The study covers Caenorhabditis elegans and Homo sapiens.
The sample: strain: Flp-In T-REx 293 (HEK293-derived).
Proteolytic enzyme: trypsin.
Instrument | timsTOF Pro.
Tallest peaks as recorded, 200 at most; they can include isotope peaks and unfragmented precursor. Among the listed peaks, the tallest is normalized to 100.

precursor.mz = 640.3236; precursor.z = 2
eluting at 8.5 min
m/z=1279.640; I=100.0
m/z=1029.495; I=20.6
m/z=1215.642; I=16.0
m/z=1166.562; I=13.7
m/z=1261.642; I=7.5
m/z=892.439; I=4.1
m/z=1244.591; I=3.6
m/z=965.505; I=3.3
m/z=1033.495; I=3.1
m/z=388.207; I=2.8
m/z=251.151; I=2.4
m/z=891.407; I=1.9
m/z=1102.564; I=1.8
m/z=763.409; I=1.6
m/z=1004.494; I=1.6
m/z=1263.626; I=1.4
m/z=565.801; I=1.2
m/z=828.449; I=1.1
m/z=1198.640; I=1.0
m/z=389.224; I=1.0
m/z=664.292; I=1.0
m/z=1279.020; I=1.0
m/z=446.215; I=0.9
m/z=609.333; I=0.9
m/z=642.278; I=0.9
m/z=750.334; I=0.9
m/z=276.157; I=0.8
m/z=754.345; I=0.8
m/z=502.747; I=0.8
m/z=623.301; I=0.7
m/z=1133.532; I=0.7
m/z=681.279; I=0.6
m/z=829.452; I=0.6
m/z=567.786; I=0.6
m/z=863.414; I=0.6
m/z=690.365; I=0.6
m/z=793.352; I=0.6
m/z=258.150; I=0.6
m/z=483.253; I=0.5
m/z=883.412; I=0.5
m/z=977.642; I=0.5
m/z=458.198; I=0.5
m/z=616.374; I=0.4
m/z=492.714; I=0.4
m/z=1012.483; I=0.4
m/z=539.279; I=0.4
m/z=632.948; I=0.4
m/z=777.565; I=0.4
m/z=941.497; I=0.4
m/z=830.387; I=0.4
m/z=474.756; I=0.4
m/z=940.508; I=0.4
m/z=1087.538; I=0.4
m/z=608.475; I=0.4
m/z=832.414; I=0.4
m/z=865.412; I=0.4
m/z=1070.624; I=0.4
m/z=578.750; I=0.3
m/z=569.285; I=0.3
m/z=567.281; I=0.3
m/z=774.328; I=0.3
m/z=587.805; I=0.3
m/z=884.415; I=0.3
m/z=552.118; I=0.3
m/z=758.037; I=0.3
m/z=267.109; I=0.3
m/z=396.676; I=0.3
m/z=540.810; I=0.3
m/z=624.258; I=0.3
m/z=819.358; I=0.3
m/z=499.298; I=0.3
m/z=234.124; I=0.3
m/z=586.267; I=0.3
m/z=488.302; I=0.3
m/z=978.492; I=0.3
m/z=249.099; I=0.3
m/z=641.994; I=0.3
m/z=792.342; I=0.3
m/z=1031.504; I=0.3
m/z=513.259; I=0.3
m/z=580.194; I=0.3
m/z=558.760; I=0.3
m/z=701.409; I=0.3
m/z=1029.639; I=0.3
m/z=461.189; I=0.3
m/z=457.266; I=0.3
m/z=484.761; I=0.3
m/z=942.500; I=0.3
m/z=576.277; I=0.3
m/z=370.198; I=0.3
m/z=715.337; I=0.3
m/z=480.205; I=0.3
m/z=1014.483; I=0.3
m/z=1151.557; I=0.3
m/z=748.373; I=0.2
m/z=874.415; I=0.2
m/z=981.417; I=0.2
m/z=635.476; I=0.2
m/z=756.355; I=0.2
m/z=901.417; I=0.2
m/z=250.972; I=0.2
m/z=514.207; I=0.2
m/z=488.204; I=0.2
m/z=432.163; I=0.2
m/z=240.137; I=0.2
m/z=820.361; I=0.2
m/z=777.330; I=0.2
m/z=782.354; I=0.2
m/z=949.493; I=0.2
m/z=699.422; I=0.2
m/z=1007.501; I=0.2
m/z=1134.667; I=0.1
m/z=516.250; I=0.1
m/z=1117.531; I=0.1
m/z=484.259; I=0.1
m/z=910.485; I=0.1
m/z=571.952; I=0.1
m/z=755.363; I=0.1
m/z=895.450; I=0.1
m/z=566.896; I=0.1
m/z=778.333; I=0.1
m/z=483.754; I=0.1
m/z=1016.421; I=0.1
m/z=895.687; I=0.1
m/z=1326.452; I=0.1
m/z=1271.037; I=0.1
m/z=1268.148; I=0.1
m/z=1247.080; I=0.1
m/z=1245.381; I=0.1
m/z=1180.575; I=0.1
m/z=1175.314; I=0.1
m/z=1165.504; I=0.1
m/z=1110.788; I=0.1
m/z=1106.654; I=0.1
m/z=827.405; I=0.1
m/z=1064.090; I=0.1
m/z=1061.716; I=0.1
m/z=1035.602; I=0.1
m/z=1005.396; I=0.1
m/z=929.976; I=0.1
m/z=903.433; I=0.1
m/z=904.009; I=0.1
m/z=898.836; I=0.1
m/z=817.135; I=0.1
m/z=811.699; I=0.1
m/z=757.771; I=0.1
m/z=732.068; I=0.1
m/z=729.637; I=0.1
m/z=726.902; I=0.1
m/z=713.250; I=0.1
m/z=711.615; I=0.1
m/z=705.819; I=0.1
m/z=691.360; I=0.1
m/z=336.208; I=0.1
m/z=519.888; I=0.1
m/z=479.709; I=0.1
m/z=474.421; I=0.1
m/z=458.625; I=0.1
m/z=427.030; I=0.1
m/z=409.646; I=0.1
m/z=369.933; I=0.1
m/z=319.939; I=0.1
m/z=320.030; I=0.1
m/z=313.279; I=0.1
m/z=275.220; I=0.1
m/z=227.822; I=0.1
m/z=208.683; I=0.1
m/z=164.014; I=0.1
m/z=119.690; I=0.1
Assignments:
y2 +EK 276.157
y4 +VL 488.302
y5 +Q 616.374
y6 +M(+15.99) 763.409
y7 +E 892.439
y8 +H 1029.495
y9 +H 1166.562
b2 +IH 251.151
b3 +H 388.207
b5 +EM(+15.99) 664.292
b6 +Q 792.342
b6(2+) 396.676
b7 +V 891.407
b7(2+) 446.215
b8 +L 1004.494
b8(2+) 502.747
b9 +E 1133.532
b9(2+) 567.281
y7-18 874.415
y8-64 965.505
y8-17 1012.483
y9-64 1102.564
b3-18 370.198
b6-18 774.328
b9-17(2+) 558.760
a7 863.414
p 1279.640
Peptide: IHHEM(+15.99)QVLEK, probability 99%
Mods: oxidation on M5 | Formula: C55H90N16O17S | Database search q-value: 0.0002 | From protein: Mediator of RNA polymerase II transcription subunit 4 (MED4, Q9NPJ6) | Measured neutral mass: 1278.633 Da